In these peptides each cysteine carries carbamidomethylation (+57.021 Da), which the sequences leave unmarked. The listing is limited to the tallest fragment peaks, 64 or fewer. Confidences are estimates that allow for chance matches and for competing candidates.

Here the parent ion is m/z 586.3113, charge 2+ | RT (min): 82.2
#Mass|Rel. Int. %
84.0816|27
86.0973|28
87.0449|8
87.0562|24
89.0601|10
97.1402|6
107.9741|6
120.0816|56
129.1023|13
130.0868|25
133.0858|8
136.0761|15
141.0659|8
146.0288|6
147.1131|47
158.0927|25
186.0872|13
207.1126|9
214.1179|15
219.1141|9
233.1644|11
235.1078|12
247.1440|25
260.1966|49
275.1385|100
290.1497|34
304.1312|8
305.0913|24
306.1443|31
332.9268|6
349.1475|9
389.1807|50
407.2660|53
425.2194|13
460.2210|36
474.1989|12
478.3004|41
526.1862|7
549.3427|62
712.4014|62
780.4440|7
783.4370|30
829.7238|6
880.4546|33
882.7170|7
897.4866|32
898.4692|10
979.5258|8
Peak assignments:
mz,ion
84.0816,K-NH3 immonium
86.0973,L/I immonium
87.0562,N immonium
120.0816,F immonium
129.1023,y1-H2O
130.0868,y1-NH3
136.0761,Y immonium
147.1131,y1
158.0927,internal NA-CO
186.0872,internal NA
207.1126,internal AY-CO
214.1179,internal VN
219.1141,internal AF
235.1078,internal AY
247.1440,a2
260.1966,y2
275.1385,b2
290.1497,internal AAF
306.1443,internal AYA
349.1475,internal NAY
389.1807,b3
407.2660,y3
460.2210,b4
478.3004,y4
549.3427,y5
712.4014,y6
783.4370,y7
880.4546,y8-NH3
897.4866,y8
979.5258,y9-NH3
Proposed sequence: (fo)-FVNAYAAFLK, 90%
Mods: formylation on the N-terminus
Calculated mass: 1170.6073 Da
Precursor mass error: +0.6 ppm
Bonds covered: 8 of 9
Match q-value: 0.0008
Stretches of unproven order: F1-V2

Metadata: The biological material was derived from Sordaria macrospora. Recorded for this sample: genotype: wild type; medium: SWG medium. The protein sample was treated with trypsin for digestion. Instrument used: Q Exactive HF. Fragmentation used: HCD.